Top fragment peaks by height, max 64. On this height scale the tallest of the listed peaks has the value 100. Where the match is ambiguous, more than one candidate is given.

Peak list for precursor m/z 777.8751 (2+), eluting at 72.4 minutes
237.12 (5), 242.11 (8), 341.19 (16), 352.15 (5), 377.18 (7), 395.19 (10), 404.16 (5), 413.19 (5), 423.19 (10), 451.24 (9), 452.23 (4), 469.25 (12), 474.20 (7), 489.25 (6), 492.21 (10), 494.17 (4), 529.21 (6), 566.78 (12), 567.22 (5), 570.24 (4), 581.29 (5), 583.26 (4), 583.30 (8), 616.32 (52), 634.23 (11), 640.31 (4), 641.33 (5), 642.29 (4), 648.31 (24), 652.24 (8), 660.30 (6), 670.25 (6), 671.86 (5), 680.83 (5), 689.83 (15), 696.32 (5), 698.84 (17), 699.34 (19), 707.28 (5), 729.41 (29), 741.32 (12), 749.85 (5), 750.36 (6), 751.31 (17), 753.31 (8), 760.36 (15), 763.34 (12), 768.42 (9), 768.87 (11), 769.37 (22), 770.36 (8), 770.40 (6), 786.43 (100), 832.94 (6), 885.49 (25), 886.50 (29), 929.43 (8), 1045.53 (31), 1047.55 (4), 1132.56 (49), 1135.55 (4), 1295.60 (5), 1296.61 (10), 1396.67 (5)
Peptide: GTTYSC[Carbamidomethyl]VGIFQHGK
Chance of being right: 0.99
Share of listed intensity explained: 66% | Backbone bonds with an ion: 10 of 13 | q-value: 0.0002 | Precursor neutral mass: 1553.736 Da | Residues whose order the peaks leave open: G1-T2, H12-K14
Labelled peaks:
y3	341.19
y4	469.25
y5	616.32
y6	729.41
y7	786.43
y8	885.49
y9	1045.53
y10	1132.56
y10²⁺	566.78
y11	1295.60
y11²⁺	648.31
y12	1396.67
y12²⁺	698.84
b4	423.19
b6	670.25
y4-H2O	451.24
y4-NH3	452.23
y12-H2O²⁺	689.83
b3-H2O	242.11
b5-H2O	492.21
b6-H2O	652.24
b7-H2O	751.31
b13-NH3²⁺	696.32
a4	395.19
prec-H2O²⁺	768.87
internal TYS	352.15
internal SC[Carbamidomethyl]VG	404.16
internal FQH	413.19
y12²⁺ 13C	699.34

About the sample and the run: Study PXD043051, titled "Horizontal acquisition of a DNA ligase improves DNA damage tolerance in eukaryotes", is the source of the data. Sample from Adineta vaga. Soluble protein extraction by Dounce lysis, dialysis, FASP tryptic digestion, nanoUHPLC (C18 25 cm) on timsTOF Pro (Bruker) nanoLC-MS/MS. Recorded for this sample: material: whole animal soluble protein extract. The enzyme used for digestion was trypsin. Source instrument: timsTOF Pro.